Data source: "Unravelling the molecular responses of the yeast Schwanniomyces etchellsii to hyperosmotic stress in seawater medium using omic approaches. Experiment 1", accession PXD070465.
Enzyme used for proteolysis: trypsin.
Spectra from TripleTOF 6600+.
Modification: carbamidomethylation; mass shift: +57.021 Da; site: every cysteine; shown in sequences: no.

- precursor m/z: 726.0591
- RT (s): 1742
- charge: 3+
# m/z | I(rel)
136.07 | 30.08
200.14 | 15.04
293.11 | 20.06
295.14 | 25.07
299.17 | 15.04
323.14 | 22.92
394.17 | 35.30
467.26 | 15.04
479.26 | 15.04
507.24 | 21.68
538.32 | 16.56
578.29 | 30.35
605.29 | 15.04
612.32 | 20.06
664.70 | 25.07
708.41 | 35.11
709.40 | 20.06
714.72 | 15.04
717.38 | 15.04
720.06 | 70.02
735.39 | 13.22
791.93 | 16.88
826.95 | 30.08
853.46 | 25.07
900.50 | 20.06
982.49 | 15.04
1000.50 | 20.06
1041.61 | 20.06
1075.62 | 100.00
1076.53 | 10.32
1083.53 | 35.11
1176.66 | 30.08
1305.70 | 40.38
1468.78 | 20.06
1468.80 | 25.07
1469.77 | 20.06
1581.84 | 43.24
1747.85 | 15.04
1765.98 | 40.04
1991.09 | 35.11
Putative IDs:
  QGPGALAIYETPSFQLLDKK (prob. 90%)
Chemical formula: C100H158N24O30
Calculated mass: 2175.1576 Da
Precursor mass error: -1.0 ppm
Intensity explained: 66%
Bond coverage: 8 of 19
Order taken from the database: Q1-G2, P3-A5, P12-K20
Interpreted peaks:
y9+: 1075.62
parent-H2O+++: 720.06
y13+: 1581.84
y11+: 1305.70
y15+: 1765.98
b5-NH3+: 394.17
b8+: 708.41
b11-H2O+: 1083.53
y18+: 1991.09
b7-NH3+: 578.29
imm Y: 136.07
y14++: 826.95
y10+: 1176.66
b9-H2O+: 853.46
b4-NH3+: 323.14
b10+: 1000.50
y12+: 1468.78
y12+ 13C: 1469.77
y9++: 538.32
b10-H2O+: 982.49